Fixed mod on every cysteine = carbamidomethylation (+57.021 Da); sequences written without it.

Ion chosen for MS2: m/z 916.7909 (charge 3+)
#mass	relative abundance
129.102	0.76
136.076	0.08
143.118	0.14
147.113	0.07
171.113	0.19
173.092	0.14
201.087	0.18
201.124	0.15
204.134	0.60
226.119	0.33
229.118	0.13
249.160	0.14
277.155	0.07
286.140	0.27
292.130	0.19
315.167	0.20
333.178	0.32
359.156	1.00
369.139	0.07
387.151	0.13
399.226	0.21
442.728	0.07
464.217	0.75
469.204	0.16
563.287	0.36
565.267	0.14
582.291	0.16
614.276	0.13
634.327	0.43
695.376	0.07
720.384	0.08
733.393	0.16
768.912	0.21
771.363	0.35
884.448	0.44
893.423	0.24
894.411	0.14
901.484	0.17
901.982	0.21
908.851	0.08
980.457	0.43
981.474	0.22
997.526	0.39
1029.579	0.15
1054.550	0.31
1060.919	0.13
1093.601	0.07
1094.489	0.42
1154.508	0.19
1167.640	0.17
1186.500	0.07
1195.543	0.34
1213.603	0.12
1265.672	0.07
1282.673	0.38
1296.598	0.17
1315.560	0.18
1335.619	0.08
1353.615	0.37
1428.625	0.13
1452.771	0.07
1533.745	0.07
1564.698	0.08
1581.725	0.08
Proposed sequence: SSKPAGNEIIGIDLGTTNSCVAVMEGK
Reliability: 99%
Molecular formula: C114H194N32O42S2 | Backbone bonds with an ion: 19 of 26 | Measured neutral mass: 2747.351 Da | Termini: one end was not made by the enzyme | Stretches of unproven order: S1-E8
Peak identities:
147.113 y1
204.134 y2
333.178 y3
464.217 y4
563.287 y5
634.327 y6
733.393 y7
893.423 y8
980.457 y9
1094.489 y10
1195.543 y11
1296.598 y12
1353.615 y13
1581.725 y15
771.363 b8
884.448 b9
442.728 b9++
997.526 b10
1054.550 b11
1167.640 b12
1282.673 b13
1452.771 b15
129.102 y1-H2O
315.167 y3-H2O
1335.619 y13-H2O
1564.698 y15-NH3
286.140 b3-NH3
143.118 int(IG-CO)
171.113 int(IG)
201.124 int(ID-CO)
226.119 int(PAG)
229.118 int(ID)
399.226 int(IGID)
469.204 int(PAGNE)
582.291 int(PAGNEI)

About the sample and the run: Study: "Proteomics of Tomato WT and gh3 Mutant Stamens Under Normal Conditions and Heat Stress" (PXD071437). This sample is of Solanum lycopersicum origin. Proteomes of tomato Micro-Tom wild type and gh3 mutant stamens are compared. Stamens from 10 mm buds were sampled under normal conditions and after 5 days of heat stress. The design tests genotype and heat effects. Stamens ground, lysed in SDT buffer, FASP tryptic digestion, nano-UPLC coupled to Q Exactive Plus orbitrap mass spectrometer. Experimental condition: strain: Micro-Tom; material: stamens from 10 mm floral buds. Peptides were generated by digestion with trypsin.